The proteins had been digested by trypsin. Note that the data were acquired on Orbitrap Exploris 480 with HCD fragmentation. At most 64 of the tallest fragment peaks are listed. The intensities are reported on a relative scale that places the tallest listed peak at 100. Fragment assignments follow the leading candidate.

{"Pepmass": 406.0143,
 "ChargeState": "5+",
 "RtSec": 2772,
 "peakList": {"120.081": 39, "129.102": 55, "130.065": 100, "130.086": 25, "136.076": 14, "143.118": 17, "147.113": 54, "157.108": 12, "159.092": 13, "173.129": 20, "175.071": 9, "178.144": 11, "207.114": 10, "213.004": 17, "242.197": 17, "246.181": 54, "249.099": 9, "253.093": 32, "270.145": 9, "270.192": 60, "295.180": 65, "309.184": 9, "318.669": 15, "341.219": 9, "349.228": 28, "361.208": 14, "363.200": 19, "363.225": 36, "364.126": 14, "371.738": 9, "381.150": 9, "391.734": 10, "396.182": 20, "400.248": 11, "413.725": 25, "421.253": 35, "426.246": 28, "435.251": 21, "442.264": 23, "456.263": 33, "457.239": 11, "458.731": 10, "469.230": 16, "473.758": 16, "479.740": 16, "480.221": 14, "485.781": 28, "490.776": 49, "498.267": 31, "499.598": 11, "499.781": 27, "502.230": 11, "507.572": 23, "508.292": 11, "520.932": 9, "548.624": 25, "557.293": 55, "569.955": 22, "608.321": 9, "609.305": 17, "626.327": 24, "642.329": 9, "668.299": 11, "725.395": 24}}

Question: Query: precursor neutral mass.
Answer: (m/z − 1.00728) × 5 = 2025.035 Da.

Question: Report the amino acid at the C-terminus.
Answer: Lysine (K)

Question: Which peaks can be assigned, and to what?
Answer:
147.113	y1
246.181	y2
361.208	y3
498.267	y4
626.327	y5
725.395	y6
363.200	y6++
413.725	y7++
457.239	y8++
270.192	b2
363.225	b6++
456.263	b7++
499.781	b8++
557.293	b9++
129.102	y1-H2O
130.086	y1-NH3
608.321	y5-H2O
490.776	b8-H2O++
642.329	b11-H2O++
242.197	a2
253.093	internal-HD
381.150	internal-QHD
480.221	internal-VQHD
159.092	immonium W

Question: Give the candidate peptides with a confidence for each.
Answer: RLIGREWSDSTVQHDVK
Estimated confidence: secure, 99%

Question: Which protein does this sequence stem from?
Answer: Endoplasmic reticulum chaperone BIP (LOC113494618, Q0MUU6), residues 100 to 116 (other genes whose proteins hold it: 1).

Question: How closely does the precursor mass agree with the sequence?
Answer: Since the calculated m/z is 406.0151, the error works out to -2.0 ppm.

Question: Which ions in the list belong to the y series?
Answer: y1, y2, y3, y4, y5, y6, y7 and y8.

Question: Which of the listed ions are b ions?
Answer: b2, b6, b7, b8 and b9.